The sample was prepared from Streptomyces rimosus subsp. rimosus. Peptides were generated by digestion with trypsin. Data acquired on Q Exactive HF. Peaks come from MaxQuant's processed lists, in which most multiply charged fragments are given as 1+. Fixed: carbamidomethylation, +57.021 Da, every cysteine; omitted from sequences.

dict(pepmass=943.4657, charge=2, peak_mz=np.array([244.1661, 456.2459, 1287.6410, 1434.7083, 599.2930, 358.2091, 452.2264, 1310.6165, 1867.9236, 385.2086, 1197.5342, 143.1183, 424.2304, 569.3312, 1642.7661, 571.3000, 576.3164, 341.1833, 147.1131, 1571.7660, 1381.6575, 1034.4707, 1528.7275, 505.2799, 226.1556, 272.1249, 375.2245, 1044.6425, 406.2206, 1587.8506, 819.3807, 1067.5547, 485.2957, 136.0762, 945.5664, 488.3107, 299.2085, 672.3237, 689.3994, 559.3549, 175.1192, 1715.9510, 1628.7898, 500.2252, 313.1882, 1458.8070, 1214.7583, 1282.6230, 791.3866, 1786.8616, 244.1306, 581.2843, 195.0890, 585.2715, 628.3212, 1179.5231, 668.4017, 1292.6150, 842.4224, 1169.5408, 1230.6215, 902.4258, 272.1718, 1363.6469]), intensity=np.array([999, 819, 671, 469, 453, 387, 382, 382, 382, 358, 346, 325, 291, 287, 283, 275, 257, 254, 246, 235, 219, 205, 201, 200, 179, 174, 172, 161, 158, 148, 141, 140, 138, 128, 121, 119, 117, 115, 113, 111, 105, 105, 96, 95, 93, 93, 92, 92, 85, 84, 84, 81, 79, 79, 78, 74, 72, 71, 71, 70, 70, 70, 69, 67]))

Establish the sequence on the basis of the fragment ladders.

Precursor m/z 943.4657 at 2+ works out to 1884.917 Da neutral mass.

y series, reading in from the C-terminus, initial value water plus a proton (19.018):
y1 147.1131: +128.0953 = K
y2 244.1661: +97.0530 = P
y3 358.2091: +114.0430 = N
y4 505.2799: +147.0708 = F
y5 576.3164: +71.0365 = A
y6 689.3994: +113.0830 = L/I
y 1067.5547: +378.1553 = an unassigned stretch
y 1230.6215: +163.0668 = Y
y 1287.6410: +57.0195 = G
y 1434.7083: +147.0673 = F
y 1571.7660: +137.0577 = H
y 1628.7898: +57.0238 = G
y 1786.8616: +158.0718 = perhaps A + S, or G + T (order unknown)
Beyond the last y ion, up to the whole peptide (MH+): 99.06 = V

Beginning at a proton (1.007), read the b ions from the N-terminus:
b 452.2264: +451.2191 = an unassigned stretch
b 599.2930: +147.0666 = F
b 819.3807: +220.0877 = perhaps G + Y (order unknown)
b 1034.4707: +215.0900 = perhaps N + T, or Q + S (order unknown)
b 1197.5342: +163.0635 = Y
b 1310.6165: +113.0823 = L/I
b 1381.6575: +71.0410 = A
b 1528.7275: +147.0700 = F
b 1642.7661: +114.0386 = N
MH+ - H2O - last b ion: 225.15 = perhaps K + P (order unknown)

From these steps alone: V[158.0718]GHFGY[215.0900]YLAFNPK. Read L as L or I.

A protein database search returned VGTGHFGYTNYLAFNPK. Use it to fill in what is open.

158.0718 = GT (calculated 158.069)
215.0900 = TN (calculated 215.091)
Peptide mass: 1884.916 Da (calculated).

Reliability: secure
Explained peaks:
m/z 136.08: immonium Y
m/z 147.11: y1
m/z 195.09: internal GH
m/z 226.16: y2-H2O
m/z 244.17: y2
m/z 341.18: y3-NH3
m/z 358.21: y3
m/z 424.23: a5
m/z 452.23: b5
m/z 505.28: y4
m/z 571.30: a6
m/z 576.32: y5
m/z 581.28: b6-H2O
m/z 599.29: b6
m/z 689.40: y6
m/z 791.39: a8
m/z 819.38: b8
m/z 902.43: b9-H2O
m/z 1034.47: b10
m/z 1067.55: y9
m/z 1169.54: a11
m/z 1179.52: b11-H2O
m/z 1197.53: b11
m/z 1230.62: y10
m/z 1282.62: a12
m/z 1287.64: y11
m/z 1292.62: b12-H2O
m/z 1310.62: b12
m/z 1363.65: b13-H2O
m/z 1381.66: b13
m/z 1434.71: y12
m/z 1528.73: b14
m/z 1571.77: y13
m/z 1628.79: y14
m/z 1642.77: b15
m/z 1786.86: y16